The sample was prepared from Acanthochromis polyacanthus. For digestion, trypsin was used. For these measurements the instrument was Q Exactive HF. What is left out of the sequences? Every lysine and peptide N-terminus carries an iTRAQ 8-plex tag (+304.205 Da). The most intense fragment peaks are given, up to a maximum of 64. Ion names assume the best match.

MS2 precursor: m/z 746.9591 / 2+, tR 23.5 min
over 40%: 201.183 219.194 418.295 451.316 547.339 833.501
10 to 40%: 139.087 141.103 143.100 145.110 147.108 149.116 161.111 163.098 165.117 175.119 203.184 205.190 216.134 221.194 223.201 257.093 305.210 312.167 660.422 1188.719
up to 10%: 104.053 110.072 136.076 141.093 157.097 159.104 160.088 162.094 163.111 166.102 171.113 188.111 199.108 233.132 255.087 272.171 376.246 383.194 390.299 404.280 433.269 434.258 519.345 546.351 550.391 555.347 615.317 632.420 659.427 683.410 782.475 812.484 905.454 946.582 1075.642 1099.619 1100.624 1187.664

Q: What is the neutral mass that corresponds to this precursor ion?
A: By the relation M = (m/z − 1.00728) × 2, M is 1491.904 Da.

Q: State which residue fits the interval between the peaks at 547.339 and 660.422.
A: A difference of 113.083 is observed; it matches leucine or isoleucine (L/I), residue mass 113.084.

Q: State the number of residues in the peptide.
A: It contains 8 residues.

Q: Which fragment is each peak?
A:
547.339  b2
418.295  b1
451.316  y1
833.501  y5
660.422  b3
305.210  tag ion
1075.642  y7
390.299  a1
550.391  y2
632.420  a3
519.345  a2
383.194  int. PGEV
946.582  y6

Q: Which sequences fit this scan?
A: IEIPGEVK (secure)

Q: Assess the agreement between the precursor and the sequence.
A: Using the theoretical m/z of 746.9634, one obtains an error of -5.7 ppm.

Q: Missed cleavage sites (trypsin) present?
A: None.

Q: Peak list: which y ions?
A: y1, y2, y5, y6 and y7.

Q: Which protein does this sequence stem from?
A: Aldehyde dehydrogenase 1 family, member A2 (A0A3Q1GAD4), residues 6 to 13; it is shared, with other genes numbering 1.